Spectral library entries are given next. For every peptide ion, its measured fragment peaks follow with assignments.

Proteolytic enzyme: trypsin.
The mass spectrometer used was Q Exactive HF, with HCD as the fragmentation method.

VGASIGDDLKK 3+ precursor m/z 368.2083
101.060	3	?
101.071	44	?
102.055	6	?
104.053	4	?
110.072	9	?
113.071	5	?
119.049	5	?
120.081	30	?
127.050	3	?
128.107	5	?
129.066	32	?
129.102	97	a2
130.086	18	y1-NH3
131.081	8	?
131.118	3	?
136.076	95	?
141.102	4	?
147.044	6	?
147.113	27	y1
155.081	3	?
155.117	11	?
156.076	3	?
157.097	42	b2
157.595	5	?
159.077	11	?
159.113	9	?
165.055	3	?
166.086	3	?
169.133	4	?
171.076	15	?
171.113	3	?
173.056	6	?
173.128	99	?
175.119	20	?
176.107	3	?
181.061	4	?
181.097	3	?
182.082	4	?
183.113	9	?
187.108	5	?
191.626	5	?
194.650	6	y3²⁺
197.129	8	?
198.087	14	GAS-H2O internal
199.181	3	?
200.631	6	?
201.123	20	?
215.138	4	?
216.098	34	GAS internal
228.134	7	b3
233.092	14	?
240.134	4	?
242.186	12	?
248.161	3	?
249.158	3	?
250.118	5	?
251.101	4	?
254.149	4	?
257.197	8	y2-H2O
258.181	3	y2-NH3
260.196	7	?
261.086	8	?
275.208	31	y2
278.112	17	?
283.176	16	?
288.082	23	GDD internal
297.155	5	b4-H2O
301.186	5	?
306.160	4	?
311.170	6	?
315.167	3	b4
326.181	4	?
338.186	5	y6²⁺
343.208	25	?
355.161	4	?
373.172	12	SIGD internal
388.291	14	y3
394.727	7	y7²⁺
401.167	15	IGDD internal
411.234	3	?
438.245	5	y8²⁺
456.292	8	?
457.303	5	?
465.255	3	y9-NH3²⁺
487.299	4	?
488.199	3	?
503.318	14	y4
547.271	5	?
553.308	4	?
554.314	4	?
570.335	6	?
571.343	8	?
588.336	3	?
618.349	9	y5
621.329	5	?
632.359	6	?
657.356	4	y6-H2O
675.366	100	y6
788.452	23	y7
875.481	23	y8
Reliability: 99%

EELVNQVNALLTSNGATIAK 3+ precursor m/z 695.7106
101.071	29	immonium Q
102.055	44	a1
104.053	41	?
120.081	43	?
129.066	16	?
129.102	29	y1-H2O
130.065	18	?
130.086	19	y1-NH3
133.043	11	?
133.061	31	?
136.076	55	?
143.082	12	?
147.077	11	?
147.101	46	?
147.113	32	y1
157.133	14	?
167.082	13	?
171.076	23	?
175.119	14	?
185.092	15	?
185.128	14	?
185.165	33	?
186.087	12	?
187.108	12	?
187.144	19	?
189.087	28	?
195.077	13	?
199.180	21	?
201.123	12	y2-NH3
213.088	38	?
213.160	16	?
214.118	17	?
215.139	29	?
217.081	38	?
218.150	50	y2
226.082	15	?
227.176	11	?
230.113	12	GAT internal
231.097	29	a2
240.098	13	?
241.081	26	b2-H2O
243.111	38	?
243.133	14	?
245.077	16	?
256.166	13	?
258.107	15	?
259.092	59	b2
280.110	23	?
308.105	28	?
325.149	13	?
326.142	12	?
331.233	19	y3
342.129	32	?
342.176	37	VNQ internal
354.166	43	b3-H2O
372.177	30	b3
421.190	24	?
425.167	27	?
425.234	17	?
432.281	20	y4
443.180	18	?
453.232	17	b4-H2O
471.246	14	b4
509.246	73	?
510.239	15	?
527.259	33	?
550.237	13	?
560.343	19	y6
618.379	16	?
619.384	23	?
622.329	86	?
623.325	28	?
674.382	23	y7
679.274	38	?
713.346	23	b6
721.397	50	?
731.461	19	?
732.466	21	?
761.414	65	y8
792.353	21	?
812.416	17	b7
844.562	12	?
845.555	13	?
852.433	21	?
862.462	100	y9
864.450	10	?
891.479	23	?
915.546	29	?
916.583	35	?
926.457	11	b8
953.479	22	?
957.523	12	?
975.543	64	y10
979.487	15	b9-H2O
980.479	15	?
997.496	39	b9
1088.630	22	y11
1110.554	10	?
1159.653	10	?
1470.641	11	?
Reliability: 99%

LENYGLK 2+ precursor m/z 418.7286
102.055	13	immonium E
103.054	2	?
104.857	1	?
120.081	100	?
129.066	2	?
129.102	22	y1-H2O
130.086	12	y1-NH3
132.102	10	?
136.076	17	immonium Y
143.118	3	?
147.113	24	y1
149.023	1	?
152.106	1	?
157.133	2	?
158.091	1	?
169.133	1	?
170.117	2	?
173.129	3	?
175.119	7	?
185.129	2	?
187.145	1	?
189.847	1	?
191.118	30	?
197.128	6	?
201.124	1	?
215.139	54	a2
219.112	14	?
221.092	2	YG internal
225.121	1	b2-H2O
226.082	2	EN-H2O internal
233.092	2	?
233.148	3	?
240.134	3	?
243.134	19	b2
244.093	7	EN internal
245.122	2	?
248.161	1	?
250.119	6	NY-CO internal
260.196	12	y2
261.086	2	?
275.048	11	?
275.804	1	?
277.122	1	?
278.113	16	NY internal
298.170	1	?
317.218	19	y3
318.104	2	?
319.022	1	?
334.176	2	YGL internal
335.135	16	NYG internal
357.177	4	b3
359.165	2	?
361.151	2	?
370.178	2	?
376.194	8	?
389.146	4	?
446.167	6	?
447.155	4	?
448.219	3	NYGL internal
464.175	4	ENYG internal
480.282	14	y4
490.262	2	?
505.235	14	?
526.247	1	?
549.266	2	?
559.289	2	?
577.294	5	y5-NH3
594.324	40	y5
605.287	2	?
618.319	35	?
689.357	17	?
690.351	4	b6
705.357	12	y6-H2O
723.365	46	y6
Reliability: 99%

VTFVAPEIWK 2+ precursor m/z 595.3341
101.071	2	?
102.055	2	immonium E
103.055	2	?
110.071	4	?
111.092	2	?
114.128	6	?
120.081	100	immonium F
128.107	22	?
129.102	6	y1-H2O
130.050	2	?
130.066	1	?
130.087	3	y1-NH3
131.070	2	?
133.061	3	?
136.076	5	?
138.091	4	?
141.102	3	AP-CO internal
143.118	3	VA-CO internal
146.060	1	?
147.101	2	?
147.113	8	y1
149.081	1	?
155.118	5	?
157.134	3	?
159.091	5	immonium W
166.086	2	?
169.097	4	AP internal
169.134	2	?
170.060	1	?
171.113	3	VA internal
173.128	43	a2
174.055	2	?
175.119	3	?
183.113	17	b2-H2O
185.128	2	?
187.144	10	?
197.128	2	?
199.108	4	PE-CO internal
199.180	6	?
201.123	27	b2
215.138	3	EI-CO internal
219.149	31	FV-CO internal
221.128	26	TF-CO internal
227.102	18	PE internal
227.175	1	?
229.117	2	?
231.113	2	TF-H2O internal
232.141	2	?
243.134	2	EI internal
244.165	3	?
247.144	15	FV internal
249.123	13	TF internal
254.150	2	?
272.175	1	?
285.161	2	?
288.170	3	?
298.138	9	APE internal
300.159	2	?
303.170	2	?
312.191	4	?
315.181	2	y2-H2O
316.164	4	y2-NH3
318.181	3	FVA internal
330.181	25	b3-H2O
331.179	3	?
333.192	27	y2
336.688	5	y5²⁺
340.186	18	PEI internal
348.191	9	b3
366.730	1	?
383.230	4	?
397.208	2	VAPE internal
411.223	8	APEI internal
419.102	2	?
419.228	3	TFVA internal
430.275	1	?
446.275	11	y3
447.271	2	?
498.270	3	?
510.293	2	?
526.268	4	PEIW internal
544.275	3	?
569.308	3	?
575.317	4	y4
597.307	4	?
629.363	1	?
657.361	2	?
658.382	2	?
672.371	50	y5
696.368	1	?
706.426	2	?
725.397	2	y6-H2O
743.407	46	y6
842.478	24	y7
962.531	1	?
973.511	2	?
974.501	2	?
989.545	22	y8
1005.562	1	?
1090.587	4	y9
Reliability: 99%

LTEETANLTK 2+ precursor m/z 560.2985
102.055	17	immonium E
109.631	5	?
110.072	10	?
125.107	19	?
129.102	30	y1-H2O
130.087	14	y1-NH3
133.061	12	?
136.076	8	?
140.070	4	?
142.122	49	?
147.113	34	y1
152.107	33	?
155.083	6	?
157.133	7	?
159.077	5	?
168.065	7	?
169.133	19	?
173.091	4	TA internal
173.911	4	?
185.092	9	?
185.128	12	?
186.087	5	AN internal
187.109	5	?
187.144	100	a2
197.129	44	b2-H2O
200.139	8	NL-CO internal
203.103	28	TE-CO internal
213.087	14	TE-H2O internal
215.139	54	b2
228.134	8	NL internal
231.097	34	TE internal
241.082	11	EE-H2O internal
248.160	34	y2
259.092	11	EE internal
260.197	23	?
287.133	11	TAN internal
297.157	5	?
300.155	39	?
326.170	17	b3-H2O
342.127	7	TEE-H2O internal
357.212	5	?
360.139	7	TEE internal
361.246	14	y3
375.225	8	?
395.157	5	?
400.219	7	TANL internal
458.263	6	y4-NH3
464.226	6	?
472.739	4	?
475.289	21	y4
483.257	5	?
501.267	6	?
524.319	7	?
543.321	5	?
546.322	21	y5
598.179	4	?
640.300	6	?
641.281	6	?
647.371	45	y6
742.327	5	b7-NH3
758.398	11	y7-H2O
776.416	51	y7
887.444	15	y8-H2O
905.453	79	y8
988.500	8	y9-H2O
1006.503	45	y9
1016.478	9	?
Reliability: 99%